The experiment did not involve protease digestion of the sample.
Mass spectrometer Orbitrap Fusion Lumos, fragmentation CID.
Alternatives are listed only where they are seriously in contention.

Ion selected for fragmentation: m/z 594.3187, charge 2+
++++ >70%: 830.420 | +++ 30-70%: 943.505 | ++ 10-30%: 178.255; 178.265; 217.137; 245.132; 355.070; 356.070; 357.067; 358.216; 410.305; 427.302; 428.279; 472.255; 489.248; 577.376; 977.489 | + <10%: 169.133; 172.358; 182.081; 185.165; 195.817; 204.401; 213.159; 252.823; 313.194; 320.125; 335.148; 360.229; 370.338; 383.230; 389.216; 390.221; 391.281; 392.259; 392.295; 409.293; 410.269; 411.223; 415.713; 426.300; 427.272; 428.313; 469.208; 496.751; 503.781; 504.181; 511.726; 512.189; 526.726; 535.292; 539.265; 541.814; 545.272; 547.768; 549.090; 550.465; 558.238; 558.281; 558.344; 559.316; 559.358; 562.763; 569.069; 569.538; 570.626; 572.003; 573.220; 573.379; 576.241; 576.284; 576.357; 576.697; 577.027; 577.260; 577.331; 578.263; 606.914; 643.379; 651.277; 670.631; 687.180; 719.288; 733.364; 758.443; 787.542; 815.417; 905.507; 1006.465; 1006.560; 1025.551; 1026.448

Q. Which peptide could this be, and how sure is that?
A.
- IMLPFRFTY, near certain, 99%

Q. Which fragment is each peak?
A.
182.08: y1
217.14: a2
245.13: b2
358.22: b3
415.71: y6++
472.26: y7++
503.78: b8++
733.36: y5
758.44: b6
830.42: y6
905.51: b7
943.51: y7
1006.56: b8

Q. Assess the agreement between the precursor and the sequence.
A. From the calculated m/z, 594.3177, an error of +1.6 ppm follows.

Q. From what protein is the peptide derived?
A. FAS-associated factor 2 (FAF2, Q96CS3), residues 99 to 107.